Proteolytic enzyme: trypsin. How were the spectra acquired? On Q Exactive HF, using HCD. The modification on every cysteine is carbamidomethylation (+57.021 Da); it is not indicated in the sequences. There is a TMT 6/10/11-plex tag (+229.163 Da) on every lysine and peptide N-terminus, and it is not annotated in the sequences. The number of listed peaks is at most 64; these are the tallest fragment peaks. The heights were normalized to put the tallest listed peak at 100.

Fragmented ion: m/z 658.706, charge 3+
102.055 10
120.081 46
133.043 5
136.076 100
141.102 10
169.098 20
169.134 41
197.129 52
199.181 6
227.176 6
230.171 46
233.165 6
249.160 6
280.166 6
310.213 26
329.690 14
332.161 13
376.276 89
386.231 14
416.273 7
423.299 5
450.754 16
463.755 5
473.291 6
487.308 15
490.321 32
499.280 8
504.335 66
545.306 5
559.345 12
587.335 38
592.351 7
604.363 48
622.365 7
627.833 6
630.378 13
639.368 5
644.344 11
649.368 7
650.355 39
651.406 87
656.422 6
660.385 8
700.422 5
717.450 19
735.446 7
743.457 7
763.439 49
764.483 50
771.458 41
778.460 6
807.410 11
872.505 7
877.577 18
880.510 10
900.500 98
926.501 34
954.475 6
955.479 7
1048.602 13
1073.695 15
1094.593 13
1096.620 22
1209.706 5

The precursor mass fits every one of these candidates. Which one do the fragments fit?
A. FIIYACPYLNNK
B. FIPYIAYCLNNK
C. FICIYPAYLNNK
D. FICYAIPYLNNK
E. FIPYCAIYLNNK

Answer C: FICIYPAYLNNK. Totals of matched b and y ions: 6 for A, 4 for B, 10 for C, 7 for D and 6 for E.

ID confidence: 99%
Peaks accounted for:
120.08 F immonium
133.04 C(cam) immonium
136.08 Y immonium
230.17 cleaved tag
332.16 YPA internal
376.28 y1
473.29 y2-NH3
490.32 b2
587.34 y3-NH3
604.36 y3
622.37 a3
650.36 b3
700.42 y4-NH3
717.45 y4
735.45 a4
763.44 b4
880.51 y5
926.50 b5
1048.60 y7
1094.59 b7